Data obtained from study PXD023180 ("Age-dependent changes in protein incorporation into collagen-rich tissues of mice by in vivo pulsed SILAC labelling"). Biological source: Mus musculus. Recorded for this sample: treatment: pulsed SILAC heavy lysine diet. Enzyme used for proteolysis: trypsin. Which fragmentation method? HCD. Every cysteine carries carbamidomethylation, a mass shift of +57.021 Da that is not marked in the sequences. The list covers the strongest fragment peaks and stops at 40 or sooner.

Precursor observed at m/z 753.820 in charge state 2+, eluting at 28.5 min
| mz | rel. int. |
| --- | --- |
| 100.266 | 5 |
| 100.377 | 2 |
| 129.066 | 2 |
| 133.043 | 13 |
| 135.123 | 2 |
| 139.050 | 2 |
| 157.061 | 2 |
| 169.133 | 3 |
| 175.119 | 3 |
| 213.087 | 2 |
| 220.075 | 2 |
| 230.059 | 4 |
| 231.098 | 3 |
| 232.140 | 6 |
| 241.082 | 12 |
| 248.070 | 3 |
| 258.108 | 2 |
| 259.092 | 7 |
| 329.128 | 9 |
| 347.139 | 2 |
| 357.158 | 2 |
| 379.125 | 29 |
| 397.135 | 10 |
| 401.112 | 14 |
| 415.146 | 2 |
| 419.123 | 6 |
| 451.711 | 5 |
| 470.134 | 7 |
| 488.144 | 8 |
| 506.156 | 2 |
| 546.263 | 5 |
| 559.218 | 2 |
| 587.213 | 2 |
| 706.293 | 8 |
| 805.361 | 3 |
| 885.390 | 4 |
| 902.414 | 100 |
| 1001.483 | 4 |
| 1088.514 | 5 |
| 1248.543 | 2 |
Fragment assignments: 133.04: imm. C(cam), 175.12: y1, 220.08: internal CS-28, 230.06: internal CS-18, 231.10: a2, 232.14: y2, 241.08: b2-18, 248.07: internal CS, 258.11: internal QE, 259.09: b2, 329.13: internal CSV-18, 347.14: internal CSV, 357.16: internal PVC, 401.11: b3-18, 419.12: b3, 451.71: y8(2+), 488.14: b4-18, 506.16: b4, 546.26: y5, 587.21: b5-18, 706.29: y6, 805.36: y7, 885.39: y8-17, 902.41: y8, 1001.48: y9, 1088.51: y10, 1248.54: y11
Possible peptides:
1. EECSVPVCGQEGR, almost certain
Elemental formula: C58H95N19O24S2
Calculated monoisotopic mass: 1505.6239 Da
Intensity explained: 77%
Cleavages seen: 9 of 12
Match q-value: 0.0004
Organism: Mus musculus
Measured neutral mass: 1505.625 Da